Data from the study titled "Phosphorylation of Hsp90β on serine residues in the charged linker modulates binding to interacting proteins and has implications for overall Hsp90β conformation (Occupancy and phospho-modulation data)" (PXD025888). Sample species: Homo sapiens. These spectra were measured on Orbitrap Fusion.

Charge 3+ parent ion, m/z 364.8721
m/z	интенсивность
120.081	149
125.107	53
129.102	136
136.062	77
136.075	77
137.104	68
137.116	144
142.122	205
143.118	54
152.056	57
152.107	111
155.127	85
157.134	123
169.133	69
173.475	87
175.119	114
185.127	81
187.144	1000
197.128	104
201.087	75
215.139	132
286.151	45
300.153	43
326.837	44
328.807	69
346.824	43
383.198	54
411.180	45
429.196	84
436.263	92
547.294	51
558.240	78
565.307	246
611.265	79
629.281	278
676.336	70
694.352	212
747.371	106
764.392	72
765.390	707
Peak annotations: {"137.12": "y1-H2O", "155.13": "y1", "157.13": "internal IA-CO", "185.13": "internal IA", "187.14": "a2", "197.13": "b2-H2O", "201.09": "internal AE", "215.14": "b2", "383.20": "y6(2+)", "436.26": "y3", "547.29": "y4-H2O", "565.31": "y4", "676.34": "y5-H2O", "694.35": "y5", "747.37": "y6-H2O", "765.39": "y6"}
Sequences that fit:
1. LTIAEER[+10.0083]DK[+8.0142] (0.99)
Modified residues: a heavy SILAC label on R7 and a heavy SILAC label on K9; Calculated monoisotopic mass: 1091.5942 Da; Error: +0.3 ppm; Share of listed intensity explained: 61%; Backbone bonds with an ion: 6 of 8; Measured neutral mass: 1091.594 Da; Stretches of unproven order: L1-T2, R7-D8